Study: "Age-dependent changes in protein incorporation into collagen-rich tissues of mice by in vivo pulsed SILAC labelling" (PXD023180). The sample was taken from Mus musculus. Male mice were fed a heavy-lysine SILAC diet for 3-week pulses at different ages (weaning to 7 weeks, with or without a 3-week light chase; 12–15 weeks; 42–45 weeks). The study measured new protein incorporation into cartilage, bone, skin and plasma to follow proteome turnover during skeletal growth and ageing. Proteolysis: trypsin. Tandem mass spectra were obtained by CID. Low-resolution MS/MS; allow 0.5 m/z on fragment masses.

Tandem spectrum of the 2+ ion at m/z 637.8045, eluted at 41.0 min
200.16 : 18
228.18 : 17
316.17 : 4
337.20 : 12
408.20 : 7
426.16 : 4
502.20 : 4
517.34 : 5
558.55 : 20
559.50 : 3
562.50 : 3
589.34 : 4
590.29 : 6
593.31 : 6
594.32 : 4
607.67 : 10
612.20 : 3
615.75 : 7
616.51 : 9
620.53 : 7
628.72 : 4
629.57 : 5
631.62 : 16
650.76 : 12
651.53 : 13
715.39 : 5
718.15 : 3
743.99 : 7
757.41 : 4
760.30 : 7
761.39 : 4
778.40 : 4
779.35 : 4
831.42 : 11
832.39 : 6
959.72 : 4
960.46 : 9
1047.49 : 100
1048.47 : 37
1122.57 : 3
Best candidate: NISEAEEWYK(+6.02) (confidence 99%)
PTMs: a heavy SILAC label on K10
Elemental formula: C51[13C]6H81N13O20
Calculated mass: 1273.5922 Da
Error: +1.8 ppm
Protein: Desmin (Des, P31001)
Observed mass: 1273.594 Da
Peak labels:
| m/z | ion |
|---|---|
| 1047.49 | y8 |
| 1048.47 | y8 M+1 |
| 200.16 | a2 |
| 228.18 | b2 |
| 831.42 | y6 |
| 960.46 | y7 |
| 760.30 | y5 |
| 832.39 | y6 M+1 |
| 502.20 | y3 |
| 761.39 | y5 M+1 |
| 628.72 | prec-H2O^2 |
| 426.16 | b4-H2O |
| 316.17 | y2 |
| 1122.57 | b9 |